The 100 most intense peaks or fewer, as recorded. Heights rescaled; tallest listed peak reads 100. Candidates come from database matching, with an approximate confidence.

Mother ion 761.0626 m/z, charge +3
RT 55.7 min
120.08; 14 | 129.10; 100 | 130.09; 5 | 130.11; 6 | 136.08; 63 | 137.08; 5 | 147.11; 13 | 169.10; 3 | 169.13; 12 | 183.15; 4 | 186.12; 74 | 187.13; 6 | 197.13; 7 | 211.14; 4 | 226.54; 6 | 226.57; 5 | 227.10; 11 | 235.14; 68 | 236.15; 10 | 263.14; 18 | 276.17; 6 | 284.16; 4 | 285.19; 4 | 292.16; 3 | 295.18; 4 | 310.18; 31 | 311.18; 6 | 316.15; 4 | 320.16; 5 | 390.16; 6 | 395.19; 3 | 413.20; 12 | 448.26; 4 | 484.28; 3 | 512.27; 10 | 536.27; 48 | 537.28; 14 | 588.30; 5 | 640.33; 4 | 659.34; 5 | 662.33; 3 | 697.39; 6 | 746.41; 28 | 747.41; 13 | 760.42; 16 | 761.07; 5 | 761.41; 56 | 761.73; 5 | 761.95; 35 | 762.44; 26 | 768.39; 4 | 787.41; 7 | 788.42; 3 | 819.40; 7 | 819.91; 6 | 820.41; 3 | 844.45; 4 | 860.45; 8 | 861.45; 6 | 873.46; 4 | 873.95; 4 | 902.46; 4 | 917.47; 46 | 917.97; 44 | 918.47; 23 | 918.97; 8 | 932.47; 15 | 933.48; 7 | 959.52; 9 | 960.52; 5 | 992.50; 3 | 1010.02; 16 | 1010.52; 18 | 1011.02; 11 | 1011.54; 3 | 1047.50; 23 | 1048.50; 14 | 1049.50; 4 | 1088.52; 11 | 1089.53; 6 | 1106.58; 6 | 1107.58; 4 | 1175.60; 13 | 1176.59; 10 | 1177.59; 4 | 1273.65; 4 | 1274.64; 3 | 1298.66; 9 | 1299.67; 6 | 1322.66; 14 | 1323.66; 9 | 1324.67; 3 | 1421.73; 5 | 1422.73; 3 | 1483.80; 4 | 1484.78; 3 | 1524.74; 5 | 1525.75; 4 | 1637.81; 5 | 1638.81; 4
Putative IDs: {"YVGKPVSEVFKDGEPLPEYK": "near certain, 99%"}
Modified residues: none | Theoretical neutral mass: 2280.1678 Da | Cleavages seen: 13 of 19 | Source protein: ABC-type dipeptide transport system, periplasmic component (Ferpe_2007, H9UEW1) | Species: Fervidobacterium pennivorans | Stretches of unproven order: Y1-V2, P5-V6, S7-E8, G13-E14, P15-L16, P17-E18
Assigned peaks:
120.08 → imm F
129.10 → y1-H2O
130.09 → y1-NH3
130.11 → y1-H2O isotope
136.08 → imm Y
137.08 → imm Y isotope
147.11 → y1
169.13 → internal-PV-CO
183.15 → internal-PL-CO
186.12 → internal-GK
187.13 → internal-GK isotope
197.13 → internal-PV
211.14 → internal-PL
227.10 → internal-EP
235.14 → a2
236.15 → a2 isotope
263.14 → b2
276.17 → internal-FK
284.16 → internal-PVS
285.19 → internal-VGK
292.16 → a3
310.18 → y2
311.18 → y2 isotope
316.15 → internal-VSE
320.16 → b3
390.16 → internal-PEY
413.20 → internal-PVSE
448.26 → b4
512.27 → internal-PVSEV
536.27 → y4
537.28 → y4 isotope
588.30 → y10^2+
659.34 → internal-PVSEVF
746.41 → y6
747.41 → y6 isotope
768.39 → b14^2+
819.40 → y14^2+
819.91 → y14^2+ isotope
820.41 → y14^2+ 2nd isotope
860.45 → b8
861.45 → b8 isotope
873.46 → b16^2+
917.47 → y16^2+
917.97 → y16^2+ isotope
918.47 → y16^2+ 2nd isotope
918.97 → y16^2+ 3rd isotope
932.47 → y8
933.48 → y8 isotope
959.52 → b9
960.52 → b9 isotope
1010.02 → y18^2+
1010.52 → y18^2+ isotope
1011.02 → y18^2+ 2nd isotope
1047.50 → y9
1048.50 → y9 isotope
1049.50 → y9 2nd isotope
1106.58 → b10
1107.58 → b10 isotope
1175.60 → y10
1176.59 → y10 isotope
1177.59 → y10 2nd isotope
1322.66 → y11
1323.66 → y11 isotope
1324.67 → y11 2nd isotope
1421.73 → y12
1422.73 → y12 isotope
1637.81 → y14
1638.81 → y14 isotope

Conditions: The analysed material came from Fervidobacterium pennivorans DSM 9078. Conditions of this sample: strain: DSM 9078; genome: CP003260. For digestion, trypsin was used. Recorded on Orbitrap Exploris 480.